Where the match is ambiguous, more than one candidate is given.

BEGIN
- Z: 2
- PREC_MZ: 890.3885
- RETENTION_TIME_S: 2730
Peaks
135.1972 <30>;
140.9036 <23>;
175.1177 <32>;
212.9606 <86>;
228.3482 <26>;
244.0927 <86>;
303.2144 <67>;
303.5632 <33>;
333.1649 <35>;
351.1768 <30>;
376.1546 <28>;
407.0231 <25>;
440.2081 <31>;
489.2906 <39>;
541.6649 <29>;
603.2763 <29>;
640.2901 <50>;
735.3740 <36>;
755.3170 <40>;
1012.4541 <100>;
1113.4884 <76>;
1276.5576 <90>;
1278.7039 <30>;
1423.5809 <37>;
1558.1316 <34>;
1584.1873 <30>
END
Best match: GADIM(ox)YTGTVDC(triox)WRK
Probability: 85%
Formula: C74H114N20O27S2; Calculated monoisotopic mass: 1778.7604 Da; Mass error: +1.2 ppm; Bond coverage: 9 of 14; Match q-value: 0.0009; Residues the ladder does not order: G1-D3, G8-V10, R14-K15
Labelled peaks:
244.0927 b3
303.2144 y2
376.1546 internal DIM(ox)
489.2906 y3
603.2763 b6-CH4SO
640.2901 y4
755.3170 y5
1012.4541 y8
1113.4884 y9
1276.5576 y10
1423.5809 y11

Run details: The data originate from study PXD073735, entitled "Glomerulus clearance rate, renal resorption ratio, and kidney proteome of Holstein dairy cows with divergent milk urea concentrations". Sample origin: Bos taurus. The sample: strain: German Holstein; material: kidney cortex and medulla; medium: total mixed ration, 15% crude protein. For digestion, trypsin was used. The instrument was Q Exactive HF.